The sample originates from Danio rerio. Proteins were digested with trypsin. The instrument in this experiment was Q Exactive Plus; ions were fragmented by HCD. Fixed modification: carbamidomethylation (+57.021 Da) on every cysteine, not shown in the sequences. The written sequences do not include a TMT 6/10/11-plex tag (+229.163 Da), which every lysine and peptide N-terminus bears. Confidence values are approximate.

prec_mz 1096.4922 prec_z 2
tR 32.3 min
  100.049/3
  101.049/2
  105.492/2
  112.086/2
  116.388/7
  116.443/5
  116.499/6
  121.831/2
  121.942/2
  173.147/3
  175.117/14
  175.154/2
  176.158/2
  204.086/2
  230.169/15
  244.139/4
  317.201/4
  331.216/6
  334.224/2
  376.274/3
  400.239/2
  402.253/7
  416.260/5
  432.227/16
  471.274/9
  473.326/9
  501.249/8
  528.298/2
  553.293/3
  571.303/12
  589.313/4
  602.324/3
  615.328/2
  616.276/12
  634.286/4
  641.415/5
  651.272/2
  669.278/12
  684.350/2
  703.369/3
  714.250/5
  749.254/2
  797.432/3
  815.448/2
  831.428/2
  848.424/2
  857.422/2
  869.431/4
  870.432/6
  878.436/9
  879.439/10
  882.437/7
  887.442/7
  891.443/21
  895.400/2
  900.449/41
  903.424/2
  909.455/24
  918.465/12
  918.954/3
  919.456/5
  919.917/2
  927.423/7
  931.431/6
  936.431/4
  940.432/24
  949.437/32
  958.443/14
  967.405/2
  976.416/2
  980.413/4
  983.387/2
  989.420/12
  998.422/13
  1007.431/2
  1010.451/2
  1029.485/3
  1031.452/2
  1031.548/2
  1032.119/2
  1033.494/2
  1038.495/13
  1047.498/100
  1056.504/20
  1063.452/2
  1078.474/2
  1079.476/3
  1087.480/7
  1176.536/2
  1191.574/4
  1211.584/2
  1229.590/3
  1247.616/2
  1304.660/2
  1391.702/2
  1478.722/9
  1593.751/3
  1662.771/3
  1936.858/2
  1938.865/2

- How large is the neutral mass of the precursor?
  The expression (m/z − 1.00728) × 2 evaluates to 2190.970 Da.

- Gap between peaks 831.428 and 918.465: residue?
  They sit 87.037 apart, and that matches serine (S) (residue mass 87.032).

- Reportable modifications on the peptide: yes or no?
  Yes; phosphorylation on S3.

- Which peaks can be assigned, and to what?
  imm. R-17 = 112.086 | y1 = 175.117 | intact tag = 230.169 | b1 = 317.201 | y3 = 416.260 | b2 = 432.227 | b3-98 = 501.249 | y5 = 602.324 | b4-98 = 616.276 | y6 = 703.369 | b4 = 714.250 | y7 = 831.428 | y8-18 = 900.449 | b7-98 = 903.424 | y8 = 918.465 | b7-18 = 983.387 | y9 = 1031.548 | precursor-98(2+) = 1047.498 | b8-98 = 1063.452 | precursor-18(2+) = 1087.480 | b9-98 = 1176.536 | y10 = 1191.574 | y11 = 1304.660 | y12 = 1391.702 | y13 = 1478.722 | y14 = 1593.751 | y15-98 = 1662.771

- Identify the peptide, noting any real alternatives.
  SDS[+79.9663]DSSLCISQTGEQLR [99%]

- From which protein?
  Stromal interaction molecule 1a isoform X1 (stim1a, A0A8M2BKP3), residues 642 to 658.